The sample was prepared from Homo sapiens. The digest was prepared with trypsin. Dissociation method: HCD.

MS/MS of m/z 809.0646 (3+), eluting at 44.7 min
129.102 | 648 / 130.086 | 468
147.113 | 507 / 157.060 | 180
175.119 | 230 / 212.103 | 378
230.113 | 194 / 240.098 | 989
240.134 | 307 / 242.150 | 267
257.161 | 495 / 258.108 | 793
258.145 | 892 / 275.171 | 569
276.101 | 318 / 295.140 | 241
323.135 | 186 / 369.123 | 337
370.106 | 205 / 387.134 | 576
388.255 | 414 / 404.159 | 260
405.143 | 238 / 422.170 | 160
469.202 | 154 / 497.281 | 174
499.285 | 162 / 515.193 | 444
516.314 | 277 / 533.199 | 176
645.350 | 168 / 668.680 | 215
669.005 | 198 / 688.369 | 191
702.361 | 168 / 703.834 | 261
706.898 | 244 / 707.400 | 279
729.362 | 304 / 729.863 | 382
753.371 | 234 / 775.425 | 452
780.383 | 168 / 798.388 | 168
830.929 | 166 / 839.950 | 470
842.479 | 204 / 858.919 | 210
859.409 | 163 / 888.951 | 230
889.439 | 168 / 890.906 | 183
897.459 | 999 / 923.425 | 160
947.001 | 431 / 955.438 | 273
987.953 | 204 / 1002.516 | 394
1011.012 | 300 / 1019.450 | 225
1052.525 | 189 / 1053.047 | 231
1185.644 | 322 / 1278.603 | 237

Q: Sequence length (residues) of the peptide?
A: Residues: 20.

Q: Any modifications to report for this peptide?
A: The answer is yes: carbamylation on the N-terminus and deamidation on Q1.

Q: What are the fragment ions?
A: y1-H2O = 129.102; y1-NH3 = 130.086; y1 = 147.113; QT-H2O internal = 212.103; QT internal = 230.113; EQ-H2O internal = 240.098; QL internal = 242.150; y2-H2O = 257.161; EQ internal = 258.108; y2-NH3 = 258.145; y2 = 275.171; b3-H2O = 387.134; y3 = 388.255; b3 = 405.143; y4-NH3 = 499.285; b4-H2O = 515.193; y4 = 516.314; b4 = 533.199; y5 = 645.350; y12++ = 706.898; y12++ 13C = 707.400; y13++ = 775.425; y14++ = 839.950; y15-NH3++ = 888.951; b15++ = 890.906; y15++ = 897.459; y16++ = 947.001; b16++ = 955.438; y17-NH3++ = 1002.516; y17++ = 1011.012; y10 = 1185.644

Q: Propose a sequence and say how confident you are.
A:
#1 [Carbamyl]-Q[Deamidated]TMQVDEHARPQTTLEQLQK (0.98)

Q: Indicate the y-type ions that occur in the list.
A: y1, y2, y3, y4, y5, y10, y12, y13, y14, y15, y16 and y17.

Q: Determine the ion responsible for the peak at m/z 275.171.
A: That's y2 at m/z 275.171, in other words the last 2 residues (QK), charge 1+.

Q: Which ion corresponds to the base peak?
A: The peak at m/z 897.459 is y15++: the last 15 residues (DEHARPQTTLEQLQK), charge 2+.